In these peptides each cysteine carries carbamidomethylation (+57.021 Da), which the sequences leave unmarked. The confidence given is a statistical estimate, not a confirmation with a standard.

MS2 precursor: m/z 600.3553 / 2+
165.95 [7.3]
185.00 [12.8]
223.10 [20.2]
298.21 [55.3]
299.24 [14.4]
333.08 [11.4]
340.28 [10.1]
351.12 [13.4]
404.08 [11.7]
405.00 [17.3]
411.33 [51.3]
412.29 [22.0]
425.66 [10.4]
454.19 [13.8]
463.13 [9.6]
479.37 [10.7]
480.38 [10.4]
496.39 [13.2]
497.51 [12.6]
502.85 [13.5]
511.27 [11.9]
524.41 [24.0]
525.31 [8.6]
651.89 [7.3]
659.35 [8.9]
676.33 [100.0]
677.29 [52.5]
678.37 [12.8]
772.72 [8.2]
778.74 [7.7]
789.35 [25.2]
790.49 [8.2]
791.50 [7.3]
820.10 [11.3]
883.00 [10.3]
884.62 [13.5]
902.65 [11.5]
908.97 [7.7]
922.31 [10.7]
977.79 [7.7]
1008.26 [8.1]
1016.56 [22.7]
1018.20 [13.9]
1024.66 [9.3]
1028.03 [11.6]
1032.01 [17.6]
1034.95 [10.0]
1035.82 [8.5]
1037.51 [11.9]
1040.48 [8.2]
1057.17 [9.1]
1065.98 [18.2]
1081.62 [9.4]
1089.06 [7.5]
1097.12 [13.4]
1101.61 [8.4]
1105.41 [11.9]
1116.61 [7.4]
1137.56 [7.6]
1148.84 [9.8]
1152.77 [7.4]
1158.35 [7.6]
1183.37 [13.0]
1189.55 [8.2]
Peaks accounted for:
mz,ion
165.95,y1+
223.10,y2+
351.12,y3+
676.33,y6+
789.35,y7+
185.00,b2+
298.21,b3+
411.33,b4+
524.41,b5+
977.79,b9+
333.08,y3-H2O+
463.13,y4-NH3+
1016.56,b10-H2O+
496.39,a5+
525.31,b5+ 13C
677.29,y6+ 13C
790.49,y7+ 13C
Ranking:
#1 ALLLLPVEQGF, near certain, 99%
Mods: none
Chemical formula: C58H94N12O15
Error: -0.1 ppm
Species: Homo sapiens
Measured neutral mass: 1198.696 Da

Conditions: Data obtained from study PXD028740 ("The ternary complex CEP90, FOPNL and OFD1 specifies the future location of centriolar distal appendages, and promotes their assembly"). Source organism: Homo sapiens. Recorded for this sample: strain: HEK293 Flp-In T-REx; material: centrosome-nucleus complexes; extract: streptavidin pull-down (BioID). Digestion protease: trypsin. Measured on Orbitrap Fusion (CID). Fragment m/z values are accurate only to about 0.5.